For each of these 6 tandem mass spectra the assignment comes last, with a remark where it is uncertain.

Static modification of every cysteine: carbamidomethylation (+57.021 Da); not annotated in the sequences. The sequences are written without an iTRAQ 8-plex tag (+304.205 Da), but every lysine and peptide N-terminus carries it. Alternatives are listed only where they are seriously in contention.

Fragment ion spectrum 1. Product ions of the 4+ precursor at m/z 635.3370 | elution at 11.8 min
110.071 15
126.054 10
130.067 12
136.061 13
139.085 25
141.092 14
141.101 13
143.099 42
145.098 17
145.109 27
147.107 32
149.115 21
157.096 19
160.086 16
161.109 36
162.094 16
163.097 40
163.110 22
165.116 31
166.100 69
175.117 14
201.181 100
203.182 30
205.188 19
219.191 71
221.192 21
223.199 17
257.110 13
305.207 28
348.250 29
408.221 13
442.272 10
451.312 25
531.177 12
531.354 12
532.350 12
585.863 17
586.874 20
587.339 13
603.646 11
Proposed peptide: SKS[Phospho]PDTEDRQPSAK (speculative); else S[Phospho]KSPDTEDRQPSAK (speculative); else SKSPDTEDRQPS[Phospho]AK (speculative); else SKSPDT[Phospho]EDRQPSAK (speculative)
Precursor neutral mass: 2537.319 Da
Peak annotations under the best match: 451.31 is y1

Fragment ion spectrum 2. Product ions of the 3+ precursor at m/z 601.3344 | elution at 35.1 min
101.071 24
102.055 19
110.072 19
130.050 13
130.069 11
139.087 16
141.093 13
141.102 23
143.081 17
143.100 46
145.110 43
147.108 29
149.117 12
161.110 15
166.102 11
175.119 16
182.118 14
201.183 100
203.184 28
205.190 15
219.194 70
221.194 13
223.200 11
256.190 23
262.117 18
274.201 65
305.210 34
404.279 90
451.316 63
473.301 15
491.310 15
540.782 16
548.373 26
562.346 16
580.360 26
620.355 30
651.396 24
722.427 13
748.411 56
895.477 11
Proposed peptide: VSEQFNAAAEK (firm)
Share of listed intensity explained: 39%
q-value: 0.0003
Species: Drosophila melanogaster
Precursor neutral mass: 1800.981 Da
Peak annotations: 101.07 is Imm-Q; 102.06 is Imm-E; 305.21 is whole tag; 404.28 is b1; 451.32 is y1; 473.30 is b2-H2O; 491.31 is b2; 562.35 is y2-H2O; 580.36 is y2; 620.36 is b3; 651.40 is y3; 722.43 is y4; 748.41 is b4; 895.48 is b5

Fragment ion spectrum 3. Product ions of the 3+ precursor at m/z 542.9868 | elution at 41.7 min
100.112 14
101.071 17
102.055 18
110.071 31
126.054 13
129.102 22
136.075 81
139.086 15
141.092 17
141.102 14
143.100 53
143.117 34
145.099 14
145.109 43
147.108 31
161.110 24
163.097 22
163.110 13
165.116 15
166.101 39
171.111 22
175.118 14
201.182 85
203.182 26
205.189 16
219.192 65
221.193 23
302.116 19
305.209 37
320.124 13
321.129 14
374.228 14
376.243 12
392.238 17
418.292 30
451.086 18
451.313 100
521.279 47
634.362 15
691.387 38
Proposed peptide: SEIGLDSGLK (firm)
Share of listed intensity explained: 24%
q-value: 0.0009
Species: Drosophila melanogaster
Precursor neutral mass: 1625.939 Da
Peak annotations: 102.06 is Imm-E; 305.21 is whole tag; 392.24 is b1; 451.31 is y1; 521.28 is b2; 634.36 is b3; 691.39 is b4

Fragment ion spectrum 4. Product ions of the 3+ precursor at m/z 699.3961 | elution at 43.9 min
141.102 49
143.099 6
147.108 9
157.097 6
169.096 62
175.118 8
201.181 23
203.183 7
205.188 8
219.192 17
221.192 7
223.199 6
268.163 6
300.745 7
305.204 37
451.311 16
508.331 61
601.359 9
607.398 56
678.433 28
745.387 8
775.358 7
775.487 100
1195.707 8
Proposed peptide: RAS[Phospho]GGPNALLPAVGK (good)
Share of listed intensity explained: 73%
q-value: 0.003
Species: Drosophila melanogaster
Precursor neutral mass: 2095.166 Da
Peak annotations: 141.10 is int PA-CO; 157.10 is int VG; 169.10 is int PA; 268.16 is int PAV; 451.31 is y1; 508.33 is y2; 601.36 is b3-H3PO4; 607.40 is y3; 678.43 is y4; 745.39 is b12++; 775.49 is y5

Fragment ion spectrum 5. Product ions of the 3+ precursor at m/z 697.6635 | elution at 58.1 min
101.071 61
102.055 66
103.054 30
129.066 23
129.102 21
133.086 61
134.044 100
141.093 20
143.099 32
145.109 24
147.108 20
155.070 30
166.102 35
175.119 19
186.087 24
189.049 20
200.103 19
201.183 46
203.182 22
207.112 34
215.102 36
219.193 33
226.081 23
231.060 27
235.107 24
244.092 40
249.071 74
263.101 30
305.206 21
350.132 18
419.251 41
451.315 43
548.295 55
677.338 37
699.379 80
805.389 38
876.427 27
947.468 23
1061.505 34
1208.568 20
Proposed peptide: NEEQAANFLLSSSFDD (firm)
Share of listed intensity explained: 43%
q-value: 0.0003
Species: Drosophila melanogaster
Precursor neutral mass: 2089.969 Da
Peak annotations: 101.07 is Imm-Q; 102.06 is Imm-E; 134.04 is y1; 231.06 is y2-H2O; 249.07 is y2; 350.13 is int SFD; 419.25 is b1; 548.30 is b2; 677.34 is b3; 805.39 is b4; 876.43 is b5; 947.47 is b6; 1061.51 is b7; 1208.57 is b8

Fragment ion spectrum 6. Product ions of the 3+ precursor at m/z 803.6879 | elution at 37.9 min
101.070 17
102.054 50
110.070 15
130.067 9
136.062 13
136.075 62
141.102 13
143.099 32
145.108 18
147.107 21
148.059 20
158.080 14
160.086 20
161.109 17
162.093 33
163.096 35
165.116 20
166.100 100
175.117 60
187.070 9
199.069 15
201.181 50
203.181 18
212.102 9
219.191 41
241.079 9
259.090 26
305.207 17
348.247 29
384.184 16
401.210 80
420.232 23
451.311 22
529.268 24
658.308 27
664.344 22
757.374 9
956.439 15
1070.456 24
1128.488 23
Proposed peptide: TNSGYEGDIDS[Phospho]EVEQPER (good)
Share of listed intensity explained: 40%
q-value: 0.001
Precursor neutral mass: 2408.042 Da
Peak annotations: 101.07 is Imm-Q; 102.05 is Imm-E; 136.08 is Imm-Y; 175.12 is y1; 305.21 is whole tag; 384.18 is y3-NH3; 401.21 is y3; 529.27 is y4; 658.31 is y5; 664.34 is b4; 757.37 is y6; 1070.46 is y9-H3PO4; 1128.49 is b8

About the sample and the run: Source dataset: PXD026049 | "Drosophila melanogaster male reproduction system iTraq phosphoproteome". Sample: Drosophila melanogaster. The study asks how Wolbachia (wMel) infection changes the phosphoproteome of the male reproductive system of Drosophila melanogaster, in relation to spermatogenesis. Male reproductive systems from Wolbachia-infected flies and uninfected (Wolbachia-free) flies were compared in three biological replicates each using iTRAQ labelling and phosphopeptide enrichment. Male reproductive systems (testis, accessory gland, ejaculatory duct and bulb) dissected; proteins extracted, digested, iTRAQ-labelled, phosphopeptides enriched with TiO2; LC-MS/MS on Q Exactive HF. Experimental condition: material: male reproductive system (testis, accessory gland, ejaculatory duct, ejaculatory bulb); extract: TiO2 phosphopeptide enrichment; mixed conditions: Wolbachia wMel-infected and uninfected males, 3 replicates each. Proteolytic enzyme: trypsin. Setup: Q Exactive HF, HCD.